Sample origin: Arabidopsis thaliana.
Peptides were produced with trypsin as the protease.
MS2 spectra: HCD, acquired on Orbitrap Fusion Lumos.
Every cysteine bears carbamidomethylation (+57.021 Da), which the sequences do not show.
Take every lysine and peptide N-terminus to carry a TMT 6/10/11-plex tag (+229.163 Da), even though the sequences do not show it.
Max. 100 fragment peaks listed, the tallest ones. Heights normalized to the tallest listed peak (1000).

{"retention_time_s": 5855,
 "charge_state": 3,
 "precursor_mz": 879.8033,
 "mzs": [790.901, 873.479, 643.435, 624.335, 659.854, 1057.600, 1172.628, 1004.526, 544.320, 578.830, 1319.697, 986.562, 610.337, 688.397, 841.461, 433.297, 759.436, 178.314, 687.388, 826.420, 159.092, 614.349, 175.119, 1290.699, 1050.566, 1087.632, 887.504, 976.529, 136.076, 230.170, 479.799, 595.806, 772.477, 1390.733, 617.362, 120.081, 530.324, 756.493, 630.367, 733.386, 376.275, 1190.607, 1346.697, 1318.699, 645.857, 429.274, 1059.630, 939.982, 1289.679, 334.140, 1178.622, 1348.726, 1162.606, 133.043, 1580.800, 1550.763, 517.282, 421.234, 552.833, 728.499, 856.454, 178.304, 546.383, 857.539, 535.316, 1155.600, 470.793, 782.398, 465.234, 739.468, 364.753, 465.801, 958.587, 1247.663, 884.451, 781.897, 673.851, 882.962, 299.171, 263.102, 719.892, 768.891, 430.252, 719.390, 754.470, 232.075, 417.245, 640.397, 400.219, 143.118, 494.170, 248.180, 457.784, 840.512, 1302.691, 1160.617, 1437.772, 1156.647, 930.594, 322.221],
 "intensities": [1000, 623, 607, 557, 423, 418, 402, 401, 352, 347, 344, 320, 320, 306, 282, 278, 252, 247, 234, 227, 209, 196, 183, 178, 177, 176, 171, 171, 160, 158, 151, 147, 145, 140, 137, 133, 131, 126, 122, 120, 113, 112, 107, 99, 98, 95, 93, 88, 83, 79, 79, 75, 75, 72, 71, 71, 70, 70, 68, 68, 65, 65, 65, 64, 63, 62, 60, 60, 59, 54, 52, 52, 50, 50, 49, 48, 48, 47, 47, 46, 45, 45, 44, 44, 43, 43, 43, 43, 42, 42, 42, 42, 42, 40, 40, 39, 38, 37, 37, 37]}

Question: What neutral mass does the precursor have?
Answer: Neutral mass: 2636.388 Da; formula: (m/z − 1.00728) × 3.

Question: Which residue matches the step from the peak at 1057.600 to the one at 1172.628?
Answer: For a gap of 115.028, the match is aspartate (D), with residue mass 115.027.

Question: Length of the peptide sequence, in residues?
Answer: A total of 22 residues.

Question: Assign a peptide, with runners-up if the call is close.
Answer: {"RVTAVTTECAFDALNAASLLER": "near certain, 99%"}

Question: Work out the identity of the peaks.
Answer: 175.12 is y1; 417.25 is y3; 530.32 is y4; 617.36 is y5; 688.40 is y6; 759.44 is y7; 873.48 is y8; 986.56 is y9; 1057.60 is y10; 1172.63 is y11; 1319.70 is y12; 1390.73 is y13; 1550.76 is y14; 756.49 is b5; 857.54 is b6; 429.27 is b6(2+); 958.59 is b7; 479.80 is b7(2+); 1087.63 is b8; 544.32 is b8(2+); 1247.66 is b9; 624.34 is b9(2+); 1318.70 is b10; 659.85 is b10(2+); 733.39 is b11(2+); 1580.80 is b12; 790.90 is b12(2+); 826.42 is b13(2+); 882.96 is b14(2+); 939.98 is b15(2+); 400.22 is y3-NH3; 856.45 is y8-NH3; 1155.60 is y11-NH3; 640.40 is b4-NH3; 739.47 is b5-NH3; 840.51 is b6-NH3; 470.79 is b7-H2O(2+); 535.32 is b8-H2O(2+); 781.90 is b12-H2O(2+); 728.50 is a5; 930.59 is a7; 1059.63 is a8; 1290.70 is a10; 232.08 is CA internal; 263.10 is FD internal; 299.17 is ALN internal; 334.14 is AFD internal; 494.17 is CAFD internal; 120.08 is F immonium; 133.04 is C(cam) immonium; 230.17 is whole tag; 782.40 is b12-H2O(2+) iso1

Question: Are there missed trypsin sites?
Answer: 1, namely after R1.